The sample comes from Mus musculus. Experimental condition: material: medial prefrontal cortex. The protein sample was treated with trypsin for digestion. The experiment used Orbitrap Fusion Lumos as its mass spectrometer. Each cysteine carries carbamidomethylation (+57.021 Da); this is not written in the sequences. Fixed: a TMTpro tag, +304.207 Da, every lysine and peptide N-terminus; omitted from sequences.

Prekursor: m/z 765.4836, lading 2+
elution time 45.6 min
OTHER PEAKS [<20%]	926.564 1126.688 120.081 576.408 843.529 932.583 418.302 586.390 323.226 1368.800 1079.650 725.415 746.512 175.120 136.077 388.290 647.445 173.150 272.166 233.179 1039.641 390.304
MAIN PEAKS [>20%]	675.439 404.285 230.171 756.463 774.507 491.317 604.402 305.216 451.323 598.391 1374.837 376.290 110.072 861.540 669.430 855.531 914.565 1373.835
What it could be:
- VSLAVSAFK	confident
Mass error: +3.4 ppm | Explained intensity: 75% | Cleavages seen: 8 of 8 | Source protein: PHD finger protein 24 (Phf24, Q80TL4) | Residues the ladder does not order: none
Peak annotations: 120.081 imm(F); 305.216 tag ion; 376.290 a1; 404.285 b1; 451.323 y1; 491.317 b2; 576.408 a3; 586.390 b3-H2O; 598.391 y2; 604.402 b3; 647.445 a4; 669.430 y3; 675.439 b4; 746.512 a5; 756.463 y4; 774.507 b5; 843.529 b6-H2O; 855.531 y5; 861.540 b6; 914.565 b7-H2O; 926.564 y6; 932.583 b7; 1079.650 b8; 1126.688 y8